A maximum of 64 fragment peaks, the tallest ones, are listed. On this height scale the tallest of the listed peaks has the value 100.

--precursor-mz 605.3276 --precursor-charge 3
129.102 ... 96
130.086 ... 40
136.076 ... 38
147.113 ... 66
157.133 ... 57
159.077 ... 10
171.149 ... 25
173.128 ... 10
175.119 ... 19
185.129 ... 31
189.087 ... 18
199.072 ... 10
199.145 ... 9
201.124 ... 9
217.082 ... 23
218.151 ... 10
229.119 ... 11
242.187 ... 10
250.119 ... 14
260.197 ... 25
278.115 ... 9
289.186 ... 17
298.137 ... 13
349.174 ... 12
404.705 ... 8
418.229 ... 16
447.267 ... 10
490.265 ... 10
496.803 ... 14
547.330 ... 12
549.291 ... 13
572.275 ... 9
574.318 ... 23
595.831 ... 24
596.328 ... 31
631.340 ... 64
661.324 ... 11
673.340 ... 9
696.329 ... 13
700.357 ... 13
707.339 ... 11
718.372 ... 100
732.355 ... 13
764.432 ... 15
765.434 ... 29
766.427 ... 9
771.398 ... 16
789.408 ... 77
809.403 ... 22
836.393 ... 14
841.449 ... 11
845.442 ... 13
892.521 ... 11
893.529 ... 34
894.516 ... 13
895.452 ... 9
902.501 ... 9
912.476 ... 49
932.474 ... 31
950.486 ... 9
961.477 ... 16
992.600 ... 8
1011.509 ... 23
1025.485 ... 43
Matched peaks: 147.113 = y_1 +K; 218.151 = y_2 +A; 289.186 = y_3 +A; 418.229 = y_4 +E; 574.318 = y_6 +GV; 631.340 = y_7 +G; 718.372 = y_8 +S; 789.408 = y_9 +A; 902.501 = y_10 +L; 242.187 = b_2 +LK; 912.476 = b_8; 129.102 = y_1-H2O; 130.086 = y_1-NH3; 201.124 = y_2-NH3; 700.357 = y_8-H2O; 771.398 = y_9-H2O; 895.452 = b_8-NH3
Rank 1: LKQQVEDALASGGVEAAK, probability 99%
Mods: none; Mass error: +1.6 ppm; Share of listed intensity explained: 43%; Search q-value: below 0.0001; Neutral mass: 1812.961 Da; Order taken from the database: L1-K2, Q3-A8, G13-V14

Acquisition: Material from Maribacter sp. MAR_2009_72 was analysed. Cells pelleted, bead-beating lysis, short SDS-PAGE run, in-gel trypsin digestion, C18 desalting; EASY-nLC 1200 with self-packed C18 column, 85 min gradient, Q Exactive HF data-dependent top 15 acquisition, label-free quantification. Sample details: strain: MAR_2009_72 (DSM 29384); material: cells; medium: HaHa_100V with 0.3 g/L casamino acids; treatment: galactose; dose: 2 g/L; time: harvest at OD600 0.25. Protease for the digest: trypsin. Instrument: Q Exactive HF (fragmentation by HCD).